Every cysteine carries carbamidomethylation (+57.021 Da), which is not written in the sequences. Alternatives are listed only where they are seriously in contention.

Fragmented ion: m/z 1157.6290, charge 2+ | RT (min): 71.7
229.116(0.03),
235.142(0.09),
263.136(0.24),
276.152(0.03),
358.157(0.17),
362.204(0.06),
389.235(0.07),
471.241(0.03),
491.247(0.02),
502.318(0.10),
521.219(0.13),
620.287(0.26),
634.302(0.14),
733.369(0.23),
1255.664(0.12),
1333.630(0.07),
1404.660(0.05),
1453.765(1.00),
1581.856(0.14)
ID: VYVEELKPTPEGDLEILLQ[Deamidated]K
Probability: 0.98
Modified residues: deamidation on Q19
Monoisotopic mass: 2313.2355 Da
Matched intensity: 91%
Cleavages seen: 10 of 19
From protein: Beta-lactoglobulin (LGB, P02754)
Assignments: 276.152 = y2; 389.235 = y3; 502.318 = y4; 1255.664 = y11; 1453.765 = y13; 1581.856 = y14; 263.136 = b2; 362.204 = b3; 491.247 = b4; 620.287 = b5; 733.369 = b6; 235.142 = a2; 229.116 = internal VE; 358.157 = internal VEE; 471.241 = internal VEEL; 521.219 = internal YVEE

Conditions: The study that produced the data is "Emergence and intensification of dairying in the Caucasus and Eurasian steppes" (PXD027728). Species: Homo sapiens. Conditions of this sample: material: dental calculus. Proteolysis was carried out with trypsin. Note that the instrument was Q Exactive.